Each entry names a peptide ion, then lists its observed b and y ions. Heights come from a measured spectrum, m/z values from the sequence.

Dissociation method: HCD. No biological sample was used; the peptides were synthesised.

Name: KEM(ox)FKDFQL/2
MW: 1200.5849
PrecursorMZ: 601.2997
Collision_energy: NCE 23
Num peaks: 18
132.1019 5 y1
258.1448 10 b2
260.1605 24 y2
405.1802 23 b3
407.2289 15 y3
471.7231 12 b7^2
522.2559 10 y4
535.7524 100 b8^2
537.2523 4 y8^2
552.2487 25 b4
650.3508 9 y5
680.3436 20 b5
795.3705 31 b6
797.4192 16 y6
942.4390 41 b7
944.4546 33 y7
1070.4976 5 b8
1073.4972 55 y8

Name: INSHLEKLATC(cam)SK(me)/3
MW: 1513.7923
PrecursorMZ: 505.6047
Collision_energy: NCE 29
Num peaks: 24
161.1284 1 y1
228.1343 11 b2
248.1605 3 y2
315.1663 1 b3
347.1836 3 y6^2
408.1911 6 y3
411.2311 5 y7^2
411.7271 7 b7^2
452.2252 7 b4
475.7524 2 y8^2
503.7876 4 b9^2
509.2388 23 y4
532.2944 8 y9^2
565.3093 4 b5
580.2759 42 y5
600.8239 26 y10^2
644.3399 55 y11^2
693.3600 27 y6
694.3519 12 b6
701.3614 100 y12^2
821.4550 7 y7
822.4468 8 b7
950.4976 10 y8
1063.5817 8 y9

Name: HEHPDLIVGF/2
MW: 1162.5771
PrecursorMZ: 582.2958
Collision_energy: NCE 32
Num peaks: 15
166.0863 53 y1
223.1077 46 y2
267.1088 6 b2
308.6273 46 b5^2
322.1761 10 y3
365.1694 100 b6^2
404.1677 19 b3
421.7114 21 b7^2
471.2456 2 b8^2
499.7563 1 b9^2
616.2474 21 b5
729.3315 77 b6
842.4155 66 b7
941.4839 14 b8
998.5054 8 b9

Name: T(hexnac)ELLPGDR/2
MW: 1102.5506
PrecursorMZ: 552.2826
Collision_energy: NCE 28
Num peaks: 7
175.1190 25 y1
222.6137 3 y4^2
347.1674 2 y3
444.2201 100 y4
557.3042 33 y5
670.3882 71 y6
799.4308 3 y7

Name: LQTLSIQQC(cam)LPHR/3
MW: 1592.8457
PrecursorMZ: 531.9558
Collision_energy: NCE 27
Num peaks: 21
175.1190 11 y1
205.1190 4 y3^2
242.1499 52 b2
312.1779 2 y2
343.1976 9 b3
405.7056 2 y6^2
409.2306 71 y3
456.2816 1 b4
469.7349 10 y7^2
522.3147 14 y4
526.2769 27 y8^2
543.3137 9 b5
569.7929 39 y9^2
626.3350 23 y10^2
676.8588 100 y11^2
682.3453 26 y5
740.8881 7 y12^2
810.4039 34 y6
938.4625 23 y7
1051.5465 6 y8
1138.5786 19 y9

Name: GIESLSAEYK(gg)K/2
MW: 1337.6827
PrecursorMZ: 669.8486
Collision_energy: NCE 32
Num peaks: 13
147.1128 9 y1
171.1128 35 b2
300.1554 12 b3
387.1874 12 b4
389.2507 28 y2
500.2715 3 b5
552.3140 25 y3
681.3566 22 y4
752.3937 33 y5
839.4258 100 y6
952.5098 25 y7
1039.5419 41 y8
1168.5845 22 y9